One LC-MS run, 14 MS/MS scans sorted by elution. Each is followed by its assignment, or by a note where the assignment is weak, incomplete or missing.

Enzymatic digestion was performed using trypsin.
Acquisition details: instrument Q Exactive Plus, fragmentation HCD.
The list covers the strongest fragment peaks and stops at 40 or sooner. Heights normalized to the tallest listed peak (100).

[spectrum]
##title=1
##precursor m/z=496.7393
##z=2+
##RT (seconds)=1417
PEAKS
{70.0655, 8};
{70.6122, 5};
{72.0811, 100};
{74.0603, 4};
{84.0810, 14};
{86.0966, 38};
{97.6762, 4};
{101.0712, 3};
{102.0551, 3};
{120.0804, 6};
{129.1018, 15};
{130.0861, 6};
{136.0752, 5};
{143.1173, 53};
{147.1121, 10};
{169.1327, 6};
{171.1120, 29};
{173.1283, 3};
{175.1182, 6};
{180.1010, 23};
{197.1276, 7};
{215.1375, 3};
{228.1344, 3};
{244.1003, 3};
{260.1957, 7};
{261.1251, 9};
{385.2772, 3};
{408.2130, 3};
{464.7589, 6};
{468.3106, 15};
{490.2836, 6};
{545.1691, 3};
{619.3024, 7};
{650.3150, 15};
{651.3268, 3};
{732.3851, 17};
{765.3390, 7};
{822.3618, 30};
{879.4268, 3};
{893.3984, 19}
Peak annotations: y1+ +K 147.1121, y2+ +L 260.1957, y4+ +TE 490.2836, y5+ +C(+57.02) 650.3150, y6+ +D 765.3390, y7+ +G 822.3618, y8+ +A 893.3984, b2+ +VA 171.1120, b3+ +G 228.1344, y1-H2O+ 129.1018, y1-NH3+ 130.0861, a2+ 143.1173, immonium V 72.0811, immonium T 74.0603, immonium K-NH3 84.0810, immonium L/I 86.0966, immonium E 102.0551
Proposed peptide: VAGDC(+57.02)TELK
Conf.: very strong, 99%
Modified residues: carbamidomethylation on C5 | Chemical formula: C40H69N11O16S | Backbone bonds with an ion: 7 of 8

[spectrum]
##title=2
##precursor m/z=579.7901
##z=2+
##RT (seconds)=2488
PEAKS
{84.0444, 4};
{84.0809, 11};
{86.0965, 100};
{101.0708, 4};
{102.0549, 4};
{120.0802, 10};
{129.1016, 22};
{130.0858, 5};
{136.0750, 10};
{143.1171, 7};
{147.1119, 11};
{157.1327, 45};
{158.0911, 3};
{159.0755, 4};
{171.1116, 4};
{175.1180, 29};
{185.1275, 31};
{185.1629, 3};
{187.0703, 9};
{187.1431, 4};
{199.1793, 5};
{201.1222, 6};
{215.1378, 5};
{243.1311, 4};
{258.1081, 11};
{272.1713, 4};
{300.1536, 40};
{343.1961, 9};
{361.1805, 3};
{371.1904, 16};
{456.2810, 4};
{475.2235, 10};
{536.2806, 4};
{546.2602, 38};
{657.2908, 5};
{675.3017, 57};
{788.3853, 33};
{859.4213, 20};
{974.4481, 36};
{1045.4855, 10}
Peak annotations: y1+ +R 175.1180, y3+ +AD 361.1805, y4+ +N 475.2235, y5+ +A 546.2602, y6+ +E 675.3017, y7+ +L 788.3853, y8+ +A 859.4213, y9+ +D 974.4481, y10+ +A 1045.4855, b2+ +LA 185.1275, b3+ +D 300.1536, b4+ +A 371.1904, y1-NH3+ 158.0911, y6-H2O+ 657.2908, a2+ 157.1327, a4+ 343.1961, internal AD-CO 159.0755, internal AD 187.0703, internal LE-CO 215.1378, internal LE 243.1311, internal ADA 258.1081, immonium E-H2O 84.0444, immonium L/I 86.0965, immonium E 102.0549
Proposed peptide: LADALEANADR
Conf.: very strong, 99%
Modified residues: none | Chemical formula: C47H79N15O19 | Backbone bonds with an ion: 9 of 10

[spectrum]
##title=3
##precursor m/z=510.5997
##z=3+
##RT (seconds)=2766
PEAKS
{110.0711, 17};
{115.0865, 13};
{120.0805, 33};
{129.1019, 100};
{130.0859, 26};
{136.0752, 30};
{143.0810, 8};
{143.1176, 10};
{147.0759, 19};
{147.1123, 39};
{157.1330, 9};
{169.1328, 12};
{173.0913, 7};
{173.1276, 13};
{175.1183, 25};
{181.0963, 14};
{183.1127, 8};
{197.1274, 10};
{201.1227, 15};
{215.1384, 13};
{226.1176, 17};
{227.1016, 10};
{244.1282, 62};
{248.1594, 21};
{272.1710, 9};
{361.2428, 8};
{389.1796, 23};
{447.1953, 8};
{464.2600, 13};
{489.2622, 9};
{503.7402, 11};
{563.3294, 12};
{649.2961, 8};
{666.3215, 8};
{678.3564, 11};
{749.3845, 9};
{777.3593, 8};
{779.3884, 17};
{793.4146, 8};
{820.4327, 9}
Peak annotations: y1+ +K 147.1123, y2+ +T 248.1594, y3+ +L 361.2428, y1-H2O+ 129.1019, y1-NH3+ 130.0859, b2-CH4SO+ 181.0963, parent-CH4SO+++ 489.2622, immonium H 110.0711
Proposed peptide: M(+15.99)PVSAM(+15.99)GHNLVLTK
Conf.: weak, 60%

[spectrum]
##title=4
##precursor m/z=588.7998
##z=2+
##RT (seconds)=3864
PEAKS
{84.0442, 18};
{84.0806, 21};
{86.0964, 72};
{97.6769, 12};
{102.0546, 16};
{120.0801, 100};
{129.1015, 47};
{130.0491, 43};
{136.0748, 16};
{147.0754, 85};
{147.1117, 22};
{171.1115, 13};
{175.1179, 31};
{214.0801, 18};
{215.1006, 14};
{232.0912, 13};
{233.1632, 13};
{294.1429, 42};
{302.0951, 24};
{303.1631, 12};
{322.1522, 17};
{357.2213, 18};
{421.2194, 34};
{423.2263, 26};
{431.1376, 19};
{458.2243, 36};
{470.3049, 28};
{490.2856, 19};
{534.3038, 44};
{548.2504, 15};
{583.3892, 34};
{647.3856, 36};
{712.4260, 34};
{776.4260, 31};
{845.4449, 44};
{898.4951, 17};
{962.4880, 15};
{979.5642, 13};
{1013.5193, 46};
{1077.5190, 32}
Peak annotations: y1+ +R 175.1179, y2+ +M(+15.99) 322.1522, y3+ +V 421.2194, y4+ +L 534.3038, y5+ +L 647.3856, y6+ +E 776.4260, y8+ +GE 962.4880, y9+ +D 1077.5190, b2+ +VD 215.1006, y3-CH4SO+ 357.2213, y4-CH4SO+ 470.3049, y5-CH4SO+ 583.3892, y6-CH4SO+ 712.4260, y8-CH4SO+ 898.4951, y9-CH4SO+ 1013.5193, internal DGE 302.0951, internal DGEE 431.1376, immonium E-H2O 84.0442, immonium L/I 86.0964, immonium E 102.0546
Proposed peptide: VDGEELLVM(+15.99)R
Conf.: very strong, 99%
Modified residues: oxidation on M9 | Chemical formula: C49H85N13O18S | Backbone bonds with an ion: 8 of 9

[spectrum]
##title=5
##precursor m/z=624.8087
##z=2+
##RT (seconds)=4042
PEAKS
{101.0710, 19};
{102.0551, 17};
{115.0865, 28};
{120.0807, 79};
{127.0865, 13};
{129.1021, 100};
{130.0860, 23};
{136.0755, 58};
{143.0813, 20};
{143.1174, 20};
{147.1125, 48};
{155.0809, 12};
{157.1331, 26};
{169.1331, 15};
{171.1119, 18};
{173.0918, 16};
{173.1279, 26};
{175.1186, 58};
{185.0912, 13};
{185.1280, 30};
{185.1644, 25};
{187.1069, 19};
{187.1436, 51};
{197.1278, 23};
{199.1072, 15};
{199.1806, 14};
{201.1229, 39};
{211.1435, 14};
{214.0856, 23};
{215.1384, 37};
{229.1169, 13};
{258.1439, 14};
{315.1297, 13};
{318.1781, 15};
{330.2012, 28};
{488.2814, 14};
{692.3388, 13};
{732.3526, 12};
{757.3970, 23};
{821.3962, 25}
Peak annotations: y1+ +K 147.1125, y3+ +GN 318.1781, y5+ +AV 488.2814, y7+ +WM(+15.99) 821.3962, b2+ +AA 143.0813, b4+ +DG 315.1297, y1-H2O+ 129.1021, y1-NH3+ 130.0860, y7-CH4SO+ 757.3970, a2+ 115.0865
Proposed peptide: AADGIWM(+15.99)AVGNK
Conf.: very strong, 98%
Modified residues: oxidation on M7 | Chemical formula: C54H85N15O17S | Backbone bonds with an ion: 6 of 11

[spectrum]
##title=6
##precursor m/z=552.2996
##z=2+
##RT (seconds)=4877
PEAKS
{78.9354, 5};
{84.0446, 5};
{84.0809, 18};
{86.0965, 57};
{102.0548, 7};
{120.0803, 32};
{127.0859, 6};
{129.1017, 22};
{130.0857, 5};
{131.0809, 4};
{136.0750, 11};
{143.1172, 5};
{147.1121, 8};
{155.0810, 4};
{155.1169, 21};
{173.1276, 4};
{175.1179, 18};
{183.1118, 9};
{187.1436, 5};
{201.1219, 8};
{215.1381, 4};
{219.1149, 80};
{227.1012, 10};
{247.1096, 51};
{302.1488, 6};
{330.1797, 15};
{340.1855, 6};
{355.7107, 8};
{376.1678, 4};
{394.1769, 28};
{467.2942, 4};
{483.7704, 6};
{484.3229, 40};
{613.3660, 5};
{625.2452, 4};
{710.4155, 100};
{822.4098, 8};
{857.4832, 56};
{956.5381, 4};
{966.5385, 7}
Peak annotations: y1+ +R 175.1179, y4+ +PVI 484.3229, y5+ +E 613.3660, y6+ +P 710.4155, y6++ 355.7107, y7+ +F 857.4832, b2+ +M(+15.99)V 247.1096, b3+ +F 394.1769, y4-NH3+ 467.2942, b2-CH4SO+ 183.1118, b3-CH4SO+ 330.1797, b3-H2O+ 376.1678, a2+ 219.1149, internal PE 227.1012, immonium E-H2O 84.0446, immonium L/I 86.0965, immonium E 102.0548, immonium F 120.0803
Proposed peptide: M(+15.99)VFPEPVIR
Conf.: very strong, 99%
Modified residues: oxidation on M1 | Chemical formula: C51H82N12O13S | Backbone bonds with an ion: 5 of 8

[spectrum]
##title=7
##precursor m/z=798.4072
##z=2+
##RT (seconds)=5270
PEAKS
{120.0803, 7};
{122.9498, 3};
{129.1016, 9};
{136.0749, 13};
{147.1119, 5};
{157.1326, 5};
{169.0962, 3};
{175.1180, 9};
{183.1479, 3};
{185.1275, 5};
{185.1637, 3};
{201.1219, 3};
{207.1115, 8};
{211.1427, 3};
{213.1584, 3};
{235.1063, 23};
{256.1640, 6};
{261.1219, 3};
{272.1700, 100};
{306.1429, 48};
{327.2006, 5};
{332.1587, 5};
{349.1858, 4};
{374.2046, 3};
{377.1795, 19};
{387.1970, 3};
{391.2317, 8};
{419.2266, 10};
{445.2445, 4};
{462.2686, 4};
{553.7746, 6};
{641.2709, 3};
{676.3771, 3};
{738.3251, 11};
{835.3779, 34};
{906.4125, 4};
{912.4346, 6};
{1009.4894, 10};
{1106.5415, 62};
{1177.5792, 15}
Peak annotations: y1+ +R 175.1180, y2+ +P 272.1700, y3+ +D 387.1970, y8+ 912.4346, y9+ +P 1009.4894, y10+ +P 1106.5415, y10++ 553.7746, y11+ +A 1177.5792, b2+ +AY 235.1063, b3+ +A 306.1429, b4+ +I 419.2266, a2+ 207.1115, a4+ 391.2317, internal AI-CO 157.1326, internal AP 169.0962, internal PL-CO 183.1479, internal AI 185.1275, internal PL 211.1427, internal AIA 256.1640, internal PLAEDD 641.2709, immonium Y 136.0749
Proposed peptide: AYAIAPPPLAEDDPR
Conf.: very strong, 99%
Modified residues: none | Chemical formula: C72H110N18O23 | Backbone bonds with an ion: 9 of 14

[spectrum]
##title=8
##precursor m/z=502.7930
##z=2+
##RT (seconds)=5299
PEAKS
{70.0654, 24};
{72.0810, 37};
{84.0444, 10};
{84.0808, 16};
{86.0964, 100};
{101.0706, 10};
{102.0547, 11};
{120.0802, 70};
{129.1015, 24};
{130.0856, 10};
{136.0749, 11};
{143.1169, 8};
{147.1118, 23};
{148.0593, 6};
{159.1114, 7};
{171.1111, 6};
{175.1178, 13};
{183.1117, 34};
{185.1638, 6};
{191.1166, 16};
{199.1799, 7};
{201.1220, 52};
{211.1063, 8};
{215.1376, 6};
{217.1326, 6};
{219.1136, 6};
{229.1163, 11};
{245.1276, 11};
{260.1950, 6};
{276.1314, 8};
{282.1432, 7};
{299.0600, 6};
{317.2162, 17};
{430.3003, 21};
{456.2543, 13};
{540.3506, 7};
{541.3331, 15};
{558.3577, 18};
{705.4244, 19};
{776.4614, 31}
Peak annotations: y1+ +K 147.1118, y2+ +L 260.1950, y3+ +G 317.2162, y4+ +L 430.3003, y5+ +Q 558.3577, y6+ +F 705.4244, y7+ +A 776.4614, b2+ +EV 229.1163, y1-H2O+ 129.1015, y1-NH3+ 130.0856, y5-NH3+ 541.3331, b2-H2O+ 211.1063, b3-H2O+ 282.1432, a1+ 102.0547, a2+ 201.1220, internal VA-CO 143.1169, internal VA 171.1111, internal AF-CO 191.1166, internal AF 219.1136, internal FQ 276.1314, immonium V 72.0810, immonium E-H2O 84.0444, immonium K-NH3 84.0808, immonium L/I 86.0964, immonium Q 101.0706, immonium F 120.0802
Proposed peptide: EVAFQLGLK
Conf.: very strong, 99%
Modified residues: none | Chemical formula: C47H77N11O13 | Backbone bonds with an ion: 7 of 8

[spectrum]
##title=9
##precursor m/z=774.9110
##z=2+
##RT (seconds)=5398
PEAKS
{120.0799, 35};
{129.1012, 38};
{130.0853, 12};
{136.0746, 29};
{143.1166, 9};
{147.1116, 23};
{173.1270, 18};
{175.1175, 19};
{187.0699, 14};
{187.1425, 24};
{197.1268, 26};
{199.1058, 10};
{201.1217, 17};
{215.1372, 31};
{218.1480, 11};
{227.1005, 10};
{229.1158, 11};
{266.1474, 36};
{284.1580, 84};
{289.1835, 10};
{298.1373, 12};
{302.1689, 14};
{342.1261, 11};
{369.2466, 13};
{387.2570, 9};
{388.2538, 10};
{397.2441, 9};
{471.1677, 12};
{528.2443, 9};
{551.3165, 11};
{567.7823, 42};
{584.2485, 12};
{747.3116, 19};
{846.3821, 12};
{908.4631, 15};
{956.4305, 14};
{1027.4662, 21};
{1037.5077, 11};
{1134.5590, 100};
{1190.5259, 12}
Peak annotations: y1+ +K 147.1116, y2+ +A 218.1480, y3+ +A 289.1835, y4+ +V 388.2538, y5+ +Y 551.3165, y8+ +DEL 908.4631, y9+ +E 1037.5077, y10+ +P 1134.5590, y10++ 567.7823, b2+ +LT 215.1372, b3+ +S 302.1689, y1-H2O+ 129.1012, y1-NH3+ 130.0853, y2-NH3+ 201.1217, b2-H2O+ 197.1268, b3-H2O+ 284.1580, b4-H2O+ 397.2441, a2+ 187.1425, internal PE-CO 199.1058, internal PE 227.1005, internal PED 342.1261, internal PEDE 471.1677, internal PEDEL 584.2485, internal PEDELY 747.3116, immonium Y 136.0746
Proposed peptide: LTSLPEDELYVAAK
Conf.: very strong, 99%
Modified residues: none | Chemical formula: C70H113N15O24 | Backbone bonds with an ion: 10 of 13

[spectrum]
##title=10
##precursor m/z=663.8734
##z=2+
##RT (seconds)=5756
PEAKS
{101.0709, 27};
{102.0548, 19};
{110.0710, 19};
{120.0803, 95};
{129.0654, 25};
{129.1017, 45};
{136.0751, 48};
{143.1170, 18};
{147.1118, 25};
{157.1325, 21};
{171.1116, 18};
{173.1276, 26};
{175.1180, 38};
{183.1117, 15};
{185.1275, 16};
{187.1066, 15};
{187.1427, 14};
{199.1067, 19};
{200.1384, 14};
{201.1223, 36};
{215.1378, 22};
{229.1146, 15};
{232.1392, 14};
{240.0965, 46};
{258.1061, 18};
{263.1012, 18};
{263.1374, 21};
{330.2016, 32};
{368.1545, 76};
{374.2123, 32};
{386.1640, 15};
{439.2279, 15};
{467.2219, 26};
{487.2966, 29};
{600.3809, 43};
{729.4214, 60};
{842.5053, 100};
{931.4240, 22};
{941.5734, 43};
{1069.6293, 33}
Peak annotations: y1+ +R 175.1180, y2+ +G 232.1392, y4+ +AA 374.2123, y5+ +I 487.2966, y6+ +L 600.3809, y7+ +E 729.4214, y8+ +L 842.5053, y9+ +V 941.5734, y10+ +Q 1069.6293, b2+ +EQ 258.1061, b3+ +Q 386.1640, b2-H2O+ 240.0965, b3-H2O+ 368.1545, b4-H2O+ 467.2219, a1+ 102.0548, internal AG 129.0654, internal IA-CO 157.1325, internal IA 185.1275, immonium Q 101.0709
Proposed peptide: EQQVLELIAAGR
Conf.: very strong, 99%
Modified residues: none | Chemical formula: C57H99N17O19 | Backbone bonds with an ion: 9 of 11

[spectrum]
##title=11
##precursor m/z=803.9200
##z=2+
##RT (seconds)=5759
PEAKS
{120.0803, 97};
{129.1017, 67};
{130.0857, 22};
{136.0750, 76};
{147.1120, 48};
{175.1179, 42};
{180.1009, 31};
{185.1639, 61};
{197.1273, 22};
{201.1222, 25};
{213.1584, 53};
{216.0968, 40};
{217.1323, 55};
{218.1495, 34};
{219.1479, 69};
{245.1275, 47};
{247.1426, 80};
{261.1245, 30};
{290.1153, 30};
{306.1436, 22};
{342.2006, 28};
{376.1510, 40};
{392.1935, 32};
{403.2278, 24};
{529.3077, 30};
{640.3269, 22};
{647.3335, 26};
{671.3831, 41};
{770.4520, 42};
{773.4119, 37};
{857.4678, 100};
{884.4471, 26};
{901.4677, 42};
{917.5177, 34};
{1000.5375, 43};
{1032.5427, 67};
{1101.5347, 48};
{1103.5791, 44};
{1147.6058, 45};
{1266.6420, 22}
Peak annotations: y1+ +K 147.1120, b3+ +AAY 306.1436, y1-H2O+ 129.1017, y1-NH3+ 130.0857, immonium Y 136.0750
Proposed peptide: AAYVIADIAGVTDAEK
Conf.: weak, 50%

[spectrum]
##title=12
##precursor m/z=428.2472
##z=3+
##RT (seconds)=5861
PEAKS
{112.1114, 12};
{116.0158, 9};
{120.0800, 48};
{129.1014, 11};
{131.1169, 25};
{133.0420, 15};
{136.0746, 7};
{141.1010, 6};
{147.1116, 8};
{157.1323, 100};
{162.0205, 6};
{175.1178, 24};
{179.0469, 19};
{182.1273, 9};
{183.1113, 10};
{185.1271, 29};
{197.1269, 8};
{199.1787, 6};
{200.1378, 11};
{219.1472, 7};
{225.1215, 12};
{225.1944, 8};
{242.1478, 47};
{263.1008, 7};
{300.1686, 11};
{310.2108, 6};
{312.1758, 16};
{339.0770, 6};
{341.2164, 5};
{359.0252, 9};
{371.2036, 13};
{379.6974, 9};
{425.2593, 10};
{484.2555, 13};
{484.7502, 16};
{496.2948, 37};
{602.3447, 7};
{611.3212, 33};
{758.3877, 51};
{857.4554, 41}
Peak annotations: y1+ +R 175.1178, y2+ +H 312.1758, y3+ +I 425.2593, y4+ +A 496.2948, y5+ +D 611.3212, y6+ +F 758.3877, y6++ 379.6974, y7+ +V 857.4554, b2+ +AI 185.1271, y8-H2O++ 484.2555, y8-NH3++ 484.7502, a2+ 157.1323, internal LQ 242.1478, internal FD 263.1008, internal LQV 341.2164, immonium F 120.0800
Proposed peptide: AILQVFDAIHR
Conf.: very strong, 99%
Modified residues: none | Chemical formula: C59H95N17O15 | Backbone bonds with an ion: 8 of 10

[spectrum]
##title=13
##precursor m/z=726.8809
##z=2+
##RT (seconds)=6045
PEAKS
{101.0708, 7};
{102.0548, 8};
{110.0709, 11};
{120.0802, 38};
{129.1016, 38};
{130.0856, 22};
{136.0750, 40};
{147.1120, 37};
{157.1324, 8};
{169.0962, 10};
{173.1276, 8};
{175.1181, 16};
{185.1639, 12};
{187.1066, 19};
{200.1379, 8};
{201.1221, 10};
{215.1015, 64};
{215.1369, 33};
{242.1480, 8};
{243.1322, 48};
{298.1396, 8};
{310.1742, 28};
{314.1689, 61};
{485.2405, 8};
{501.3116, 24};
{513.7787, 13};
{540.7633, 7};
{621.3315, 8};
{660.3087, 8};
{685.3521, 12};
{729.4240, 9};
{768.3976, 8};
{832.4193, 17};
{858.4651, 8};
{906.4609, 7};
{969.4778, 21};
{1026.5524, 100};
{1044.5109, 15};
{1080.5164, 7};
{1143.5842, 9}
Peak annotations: y1+ +K 147.1120, y2+ +Y 310.1742, y5+ +FEV 685.3521, y6+ +F 832.4193, y7+ +H 969.4778, y7++ 485.2405, b2+ +LE 243.1322, b5+ +IQH 621.3315, b6+ +F 768.3976, b8+ +FE 1044.5109, b9+ +V 1143.5842, y1-H2O+ 129.1016, y1-NH3+ 130.0856, y8-NH3+ 1080.5164, y8-NH3++ 540.7633, a2+ 215.1369, internal IQ 242.1480, immonium Q 101.0708, immonium E 102.0548, immonium H 110.0709, immonium F 120.0802, immonium Y 136.0750
Proposed peptide: LEIQHFFEVYK
Conf.: very strong, 99%
Modified residues: none | Chemical formula: C71H101N15O18 | Backbone bonds with an ion: 7 of 10

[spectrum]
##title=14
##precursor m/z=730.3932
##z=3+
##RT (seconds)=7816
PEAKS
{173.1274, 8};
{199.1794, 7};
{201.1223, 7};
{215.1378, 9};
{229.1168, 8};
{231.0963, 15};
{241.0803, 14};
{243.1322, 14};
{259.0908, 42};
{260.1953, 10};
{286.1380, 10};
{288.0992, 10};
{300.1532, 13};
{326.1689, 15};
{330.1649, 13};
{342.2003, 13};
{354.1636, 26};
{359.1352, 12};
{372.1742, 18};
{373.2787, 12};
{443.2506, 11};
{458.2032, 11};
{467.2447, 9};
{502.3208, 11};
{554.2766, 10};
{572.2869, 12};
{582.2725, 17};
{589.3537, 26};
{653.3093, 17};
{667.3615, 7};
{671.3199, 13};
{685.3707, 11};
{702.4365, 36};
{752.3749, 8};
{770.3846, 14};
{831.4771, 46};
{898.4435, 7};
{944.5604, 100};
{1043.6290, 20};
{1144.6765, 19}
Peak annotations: y2+ +IK 260.1953, y3+ +L 373.2787, y4+ +E 502.3208, y5+ +S 589.3537, y6+ +L 702.4365, y7+ +E 831.4771, y8+ +L 944.5604, y9+ +V 1043.6290, y10+ +T 1144.6765, b2+ +EE 259.0908, b3+ +I 372.1742, b6+ +LDA 671.3199, b7+ +V 770.3846, b9+ +AG 898.4435, b2-H2O+ 241.0803, b3-H2O+ 354.1636, b4-H2O+ 467.2447, b5-H2O+ 582.2725, b6-H2O+ 653.3093, b7-H2O+ 752.3749, a2+ 231.0963, internal TV-CO 173.1274, internal TV 201.1223, internal EI-CO 215.1378, internal LD 229.1168, internal EI 243.1322, internal DAV 286.1380, internal LDA 300.1532, internal ELS 330.1649, internal ILD 342.2003, internal TVLE 443.2506
Proposed peptide: EEILDAVAGM(+15.99)TVLELSELIK
Conf.: very strong, 99%
Modified residues: oxidation on M10 | Chemical formula: C96H165N21O34S | Backbone bonds with an ion: 14 of 19